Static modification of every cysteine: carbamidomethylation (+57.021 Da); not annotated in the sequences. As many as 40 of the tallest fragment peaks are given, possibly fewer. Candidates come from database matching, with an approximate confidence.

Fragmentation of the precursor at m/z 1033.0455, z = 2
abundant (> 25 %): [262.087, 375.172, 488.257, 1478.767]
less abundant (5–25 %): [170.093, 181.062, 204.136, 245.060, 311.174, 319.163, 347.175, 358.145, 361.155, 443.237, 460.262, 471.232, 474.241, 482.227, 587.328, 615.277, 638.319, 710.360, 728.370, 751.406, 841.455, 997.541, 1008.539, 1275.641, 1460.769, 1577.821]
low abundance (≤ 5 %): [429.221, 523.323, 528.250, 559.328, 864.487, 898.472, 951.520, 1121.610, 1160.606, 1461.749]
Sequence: NM[Oxidation]IIVPEMIGSIIGVYN[Deamidated]GK
Confidence in the match: 0.99
Other candidates: none
Modified residues: oxidation on M2 and deamidation on N17; Elemental formula: C92H153N21O28S2; Monoisotopic mass: 2064.0635 Da; Error: +6.2 ppm; Explained intensity: 81%; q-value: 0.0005; Measured neutral mass: 2064.076 Da
Ions assigned:
ion	m/z
y2	204.136
y3	319.163
y4	482.227
y6	638.319
y7	751.406
y8	864.487
y9	951.520
y10	1008.539
y14	1478.767
y15	1577.821
b2	262.087
b3	375.172
b4	488.257
b5	587.328
y14-NH3	1461.749
b2-NH3	245.060
b3-CH4SO	311.174
b3-NH3	358.145
b4-NH3	471.232
b5-CH4SO	523.323
a3	347.175
a4	460.262
a5	559.328
internal-PEMIG	528.250

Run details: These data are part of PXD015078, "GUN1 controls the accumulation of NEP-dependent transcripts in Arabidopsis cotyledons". Source organism: Arabidopsis thaliana. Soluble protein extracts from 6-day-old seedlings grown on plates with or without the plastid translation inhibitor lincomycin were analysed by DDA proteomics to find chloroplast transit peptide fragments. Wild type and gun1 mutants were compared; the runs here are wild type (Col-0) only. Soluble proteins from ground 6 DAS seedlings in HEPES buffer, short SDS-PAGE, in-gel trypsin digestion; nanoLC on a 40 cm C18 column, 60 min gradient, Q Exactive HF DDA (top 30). Sample details: strain: Col-0; genotype: wild type; material: seedlings (cotyledons); treatment: lincomycin; time: 6 days after sowing; extract: soluble protein fraction. The peptides result from digestion with trypsin.